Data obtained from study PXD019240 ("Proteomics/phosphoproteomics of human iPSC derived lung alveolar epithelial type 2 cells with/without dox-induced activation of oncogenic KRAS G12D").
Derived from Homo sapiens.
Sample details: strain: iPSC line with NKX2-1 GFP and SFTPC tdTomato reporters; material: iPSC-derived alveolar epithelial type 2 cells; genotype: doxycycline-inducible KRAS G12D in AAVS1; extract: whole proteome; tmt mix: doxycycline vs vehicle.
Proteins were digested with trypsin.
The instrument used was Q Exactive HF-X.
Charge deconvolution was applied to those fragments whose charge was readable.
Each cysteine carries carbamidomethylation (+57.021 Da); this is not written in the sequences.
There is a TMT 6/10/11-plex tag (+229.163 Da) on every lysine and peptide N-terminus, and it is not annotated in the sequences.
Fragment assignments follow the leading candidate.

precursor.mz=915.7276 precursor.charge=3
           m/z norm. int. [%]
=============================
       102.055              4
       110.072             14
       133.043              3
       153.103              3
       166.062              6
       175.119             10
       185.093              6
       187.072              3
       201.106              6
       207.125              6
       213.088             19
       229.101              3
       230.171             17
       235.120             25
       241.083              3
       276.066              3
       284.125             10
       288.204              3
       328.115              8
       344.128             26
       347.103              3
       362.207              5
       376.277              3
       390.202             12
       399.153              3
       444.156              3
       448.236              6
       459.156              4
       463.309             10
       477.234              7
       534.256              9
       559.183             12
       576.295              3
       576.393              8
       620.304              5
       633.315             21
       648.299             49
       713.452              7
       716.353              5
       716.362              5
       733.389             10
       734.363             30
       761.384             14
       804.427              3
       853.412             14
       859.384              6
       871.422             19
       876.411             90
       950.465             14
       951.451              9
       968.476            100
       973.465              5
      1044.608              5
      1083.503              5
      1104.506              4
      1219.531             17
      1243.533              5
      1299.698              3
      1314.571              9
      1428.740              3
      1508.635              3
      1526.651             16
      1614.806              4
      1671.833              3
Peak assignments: 175.12 [y1 +R], 288.20 [y2 +L], 448.24 [y3 +C], 576.30 [y4 +Q], 633.32 [y5 +G], 734.36 [y6 +T], 871.42 [y7 +H], 968.48 [y8 +P], 1083.50 [y9 +D], 1243.53 [y10 +C], 1314.57 [y11 +A], 1526.65 [y13 +PD], 390.20 [b1 +C], 477.23 [b2 +S], 534.26 [b3 +G], 648.30 [b4 +N], 761.38 [b5 +I], 876.41 [b6 +D], 973.47 [b7 +P], 1104.51 [b8 +M], 1219.53 [b9 +D], 716.35 [y6-H2O], 853.41 [y7-H2O], 950.47 [y8-H2O], 951.45 [y8-NH3], 1508.64 [y13-H2O], 859.38 [b6-NH3], 362.21 [a1], 620.30 [a4], 733.39 [a5], 185.09 [internal DP-CO], 187.07 [internal DA], 201.11 [internal PM-CO], 207.13 [internal PH-CO], 213.09 [internal DP], 229.10 [internal PM], 235.12 [internal PH], 276.07 [internal CD], 284.13 [internal PDA], 328.12 [internal DPD], 344.13 [internal DPM], 347.10 [internal DAC], 399.15 [internal DPDA], 444.16 [internal PDAC], 459.16 [internal DPMD], 559.18 [internal PDACD], 110.07 [imm(H)], 133.04 [imm(C(cam))], 230.17 [whole tag]
Proposed peptide: CSGNIDPMDPDACDPHTGQCLR [99%]
Mods: only the fixed ones
Elemental formula: C106[13C]4H174N33[15N]O40S4
Monoisotopic mass: 2744.1614 Da
Backbone bonds with an ion: 20 of 21
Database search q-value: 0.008
Protein: Laminin subunit beta-2 (LAMB2, P55268)
Position in protein: 988-1009
Organism: Homo sapiens
Peptide ends: one end was not made by the enzyme
Order not shown by the fragments: P10-D11